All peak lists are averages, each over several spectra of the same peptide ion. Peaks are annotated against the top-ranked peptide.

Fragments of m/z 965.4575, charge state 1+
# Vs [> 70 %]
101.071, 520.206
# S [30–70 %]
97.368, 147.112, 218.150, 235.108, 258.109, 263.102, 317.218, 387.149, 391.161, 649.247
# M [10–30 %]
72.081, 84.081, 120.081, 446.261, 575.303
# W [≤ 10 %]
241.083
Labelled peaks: 147.112 y1; 218.150 y2; 317.218 y3; 446.261 y4; 575.303 y5; 263.102 b2; 391.161 b3; 520.206 b4; 649.247 b5; 235.108 a2; 258.109 internal QE; 387.149 internal QEE; 72.081 imm V; 84.081 imm K-NH3; 101.071 imm Q; 120.081 imm F
Hits:
  DFQEEVAK | secure, 99%
PTMs: none; Monoisotopic mass: 964.4502 Da; Cleavages seen: 6 of 7; From protein: Formate dehydrogenase-O iron-sulfur subunit (fdoH, P0AAJ5); Location: 25-32; Stretches of unproven order: D1-F2

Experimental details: The sample was taken from Escherichia coli. How were the ions fragmented? By HCD.